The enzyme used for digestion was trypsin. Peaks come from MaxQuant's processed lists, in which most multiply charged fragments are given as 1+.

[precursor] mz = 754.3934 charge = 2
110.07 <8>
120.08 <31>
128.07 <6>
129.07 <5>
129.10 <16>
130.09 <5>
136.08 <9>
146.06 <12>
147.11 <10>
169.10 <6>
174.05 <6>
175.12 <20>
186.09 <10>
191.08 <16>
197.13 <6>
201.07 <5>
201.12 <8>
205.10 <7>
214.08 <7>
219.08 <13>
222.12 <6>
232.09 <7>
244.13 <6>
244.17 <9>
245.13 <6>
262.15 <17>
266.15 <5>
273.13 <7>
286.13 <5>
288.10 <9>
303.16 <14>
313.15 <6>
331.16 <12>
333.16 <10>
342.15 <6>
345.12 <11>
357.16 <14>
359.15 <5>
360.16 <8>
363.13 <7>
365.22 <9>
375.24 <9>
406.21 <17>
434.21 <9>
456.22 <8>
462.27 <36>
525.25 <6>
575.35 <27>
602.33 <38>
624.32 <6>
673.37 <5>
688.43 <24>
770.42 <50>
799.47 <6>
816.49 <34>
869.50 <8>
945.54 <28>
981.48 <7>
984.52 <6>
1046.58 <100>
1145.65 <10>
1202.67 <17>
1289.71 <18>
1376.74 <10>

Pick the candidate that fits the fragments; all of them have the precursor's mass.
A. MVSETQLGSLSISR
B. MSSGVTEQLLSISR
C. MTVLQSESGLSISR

The peptide is MSSGVTEQLLSISR (B).

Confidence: secure, 99%
Ion assignments:
  175.12 y1+
  191.08 a2+
  201.07 b2-H2O+
  201.12 int VT
  214.08 int SSG-H2O
  219.08 b2+
  232.09 int SSG
  244.13 int SGV
  245.13 y2-NH3+
  262.15 y2+
  288.10 b3-H2O+
  331.16 int SSGV
  345.12 b4-H2O+
  359.15 int TEQ
  363.13 b4+
  375.24 y3+
  462.27 y4+
  575.35 y5+
  688.43 y6+
  799.47 y7-NH3+
  816.49 y7+
  945.54 y8+
  1046.58 y9+
  1145.65 y10+
  1202.67 y11+
  1289.71 y12+
  1376.74 y13+